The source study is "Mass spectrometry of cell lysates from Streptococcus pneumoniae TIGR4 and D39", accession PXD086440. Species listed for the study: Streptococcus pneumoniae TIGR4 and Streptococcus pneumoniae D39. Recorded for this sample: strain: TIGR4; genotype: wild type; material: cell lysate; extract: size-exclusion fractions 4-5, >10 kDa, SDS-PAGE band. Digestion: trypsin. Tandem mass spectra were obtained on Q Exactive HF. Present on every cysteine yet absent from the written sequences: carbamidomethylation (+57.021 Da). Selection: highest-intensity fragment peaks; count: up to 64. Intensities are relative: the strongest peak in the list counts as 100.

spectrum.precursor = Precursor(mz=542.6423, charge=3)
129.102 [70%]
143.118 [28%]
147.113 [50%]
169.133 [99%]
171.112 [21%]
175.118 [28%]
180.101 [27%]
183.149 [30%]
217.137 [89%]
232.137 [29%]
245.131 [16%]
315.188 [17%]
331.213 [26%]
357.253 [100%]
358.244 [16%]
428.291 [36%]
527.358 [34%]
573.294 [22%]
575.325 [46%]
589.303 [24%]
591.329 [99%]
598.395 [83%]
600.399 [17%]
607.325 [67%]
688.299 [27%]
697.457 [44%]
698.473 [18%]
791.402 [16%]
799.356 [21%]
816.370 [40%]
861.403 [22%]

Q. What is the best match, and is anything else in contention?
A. LKDDTDQIVAVAPIK
Probability correct: 0.99

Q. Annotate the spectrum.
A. 147.113 [y1+]; 357.253 [y3+]; 428.291 [y4+]; 527.358 [y5+]; 598.395 [y6+]; 697.457 [y7+]; 573.294 [b5+]; 816.370 [b7+]; 129.102 [y1-H2O+]; 799.356 [b7-NH3+]

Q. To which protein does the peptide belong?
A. DNA topoisomerase 4 subunit A (parC, P72525, Streptococcus pneumoniae), residues 638 to 652.

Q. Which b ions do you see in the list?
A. b5 and b7.

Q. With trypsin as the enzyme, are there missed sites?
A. Missed sites: 1, after K2.

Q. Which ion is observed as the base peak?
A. The signal at m/z 357.253 is annotated y3+: the last 3 residues (PIK), charge 1+.